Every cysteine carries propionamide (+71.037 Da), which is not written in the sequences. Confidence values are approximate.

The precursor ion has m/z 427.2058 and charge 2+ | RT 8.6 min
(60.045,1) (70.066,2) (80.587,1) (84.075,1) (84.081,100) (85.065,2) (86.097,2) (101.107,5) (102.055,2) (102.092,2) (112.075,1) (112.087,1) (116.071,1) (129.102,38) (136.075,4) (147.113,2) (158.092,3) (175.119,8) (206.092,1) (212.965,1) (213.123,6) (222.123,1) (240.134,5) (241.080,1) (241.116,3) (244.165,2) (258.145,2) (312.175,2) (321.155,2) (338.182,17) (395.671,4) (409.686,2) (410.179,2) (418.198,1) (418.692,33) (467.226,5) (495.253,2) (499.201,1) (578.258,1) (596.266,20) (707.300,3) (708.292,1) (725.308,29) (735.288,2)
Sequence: KEDNGYK (moderate)
Precursor neutral mass: 852.397 Da
Peak identities: 147.113 -> y1 | 596.266 -> y5 | 725.308 -> y6 | 258.145 -> b2 | 707.300 -> b6 | 129.102 -> y1-H2O | 578.258 -> y5-H2O | 708.292 -> y6-NH3 | 240.134 -> b2-H2O | 241.116 -> b2-NH3 | 101.107 -> a1 | 418.198 -> prec-H2O++ | 418.692 -> prec-NH3++ | 84.081 -> imm K-NH3 | 102.055 -> imm E | 136.075 -> imm Y

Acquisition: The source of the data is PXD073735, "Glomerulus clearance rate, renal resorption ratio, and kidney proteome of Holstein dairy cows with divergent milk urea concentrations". Sample organism: Bos taurus. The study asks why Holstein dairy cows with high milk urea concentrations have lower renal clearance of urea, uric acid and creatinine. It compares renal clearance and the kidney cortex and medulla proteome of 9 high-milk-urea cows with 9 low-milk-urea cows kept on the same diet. Sample conditions: strain: German Holstein; material: kidney cortex and medulla; medium: total mixed ration, 15% crude protein. Digest: trypsin. MS instrument: Q Exactive HF.